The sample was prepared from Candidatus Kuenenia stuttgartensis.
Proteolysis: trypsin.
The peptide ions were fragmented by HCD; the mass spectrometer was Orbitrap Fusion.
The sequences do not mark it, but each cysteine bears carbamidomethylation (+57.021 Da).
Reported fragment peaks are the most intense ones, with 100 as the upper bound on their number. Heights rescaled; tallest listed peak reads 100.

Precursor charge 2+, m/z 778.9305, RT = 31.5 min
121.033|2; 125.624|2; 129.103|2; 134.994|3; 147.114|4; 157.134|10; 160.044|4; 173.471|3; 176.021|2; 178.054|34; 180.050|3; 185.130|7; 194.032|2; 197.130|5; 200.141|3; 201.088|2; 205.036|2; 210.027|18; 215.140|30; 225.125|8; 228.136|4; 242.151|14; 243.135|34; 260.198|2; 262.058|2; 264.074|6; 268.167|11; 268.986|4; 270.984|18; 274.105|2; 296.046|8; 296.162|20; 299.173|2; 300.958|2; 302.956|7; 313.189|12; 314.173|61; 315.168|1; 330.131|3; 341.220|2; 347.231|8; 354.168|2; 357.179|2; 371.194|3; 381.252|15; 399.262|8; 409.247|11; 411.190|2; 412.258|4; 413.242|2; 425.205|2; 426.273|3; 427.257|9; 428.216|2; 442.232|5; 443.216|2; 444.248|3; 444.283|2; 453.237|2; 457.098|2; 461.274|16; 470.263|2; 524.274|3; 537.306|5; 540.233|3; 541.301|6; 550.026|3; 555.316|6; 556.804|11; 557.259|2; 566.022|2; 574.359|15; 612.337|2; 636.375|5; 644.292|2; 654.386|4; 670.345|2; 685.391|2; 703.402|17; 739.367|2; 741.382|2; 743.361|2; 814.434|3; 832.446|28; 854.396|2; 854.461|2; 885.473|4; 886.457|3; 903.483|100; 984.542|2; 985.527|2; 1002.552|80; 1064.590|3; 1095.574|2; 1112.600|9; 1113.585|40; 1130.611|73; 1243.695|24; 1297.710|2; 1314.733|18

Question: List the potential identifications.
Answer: ELAIQVAEELNSLK
ID confidence: 0.99

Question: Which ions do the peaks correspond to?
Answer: 147.114 is y1+; 260.198 is y2+; 347.231 is y3+; 461.274 is y4+; 574.359 is y5+; 703.402 is y6+; 832.446 is y7+; 903.483 is y8+; 1002.552 is y9+; 1130.611 is y10+; 1243.695 is y11+; 1314.733 is y12+; 243.135 is b2+; 314.173 is b3+; 427.257 is b4+; 555.316 is b5+; 654.386 is b6+; 854.461 is b8+; 129.103 is y1-H2O+; 444.248 is y4-NH3+; 685.391 is y6-H2O+; 814.434 is y7-H2O+; 885.473 is y8-H2O+; 886.457 is y8-NH3+; 984.542 is y9-H2O+; 985.527 is y9-NH3+; 1112.600 is y10-H2O+; 1113.585 is y10-NH3+; 556.804 is y10-H2O++; 1297.710 is y12-NH3+; 225.125 is b2-H2O+; 296.162 is b3-H2O+; 409.247 is b4-H2O+; 537.306 is b5-H2O+; 636.375 is b6-H2O+; 215.140 is a2+; 399.262 is a4+; 157.134 is internal LA-CO; 185.130 is internal LA; 200.141 is internal QV-CO; 201.088 is internal AE; 228.136 is internal QV; 242.151 is internal IQ; 299.173 is internal QVA; 313.189 is internal AIQ; 315.168 is internal LNS; 330.131 is internal AEE; 341.220 is internal IQV; 357.179 is internal ELN; 412.258 is internal AIQV; 426.273 is internal LAIQ; 428.216 is internal QVAE; 443.216 is internal AEEL

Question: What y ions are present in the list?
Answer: y1, y2, y3, y4, y5, y6, y7, y8, y9, y10, y11 and y12.

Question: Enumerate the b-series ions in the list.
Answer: b2, b3, b4, b5, b6 and b8.

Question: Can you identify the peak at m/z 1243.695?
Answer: m/z 1243.695: y11+, the last 11 residues (IQVAEELNSLK), charge 1+.

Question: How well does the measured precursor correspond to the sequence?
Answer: The m/z should be 778.9301 in theory, so the error is +0.5 ppm.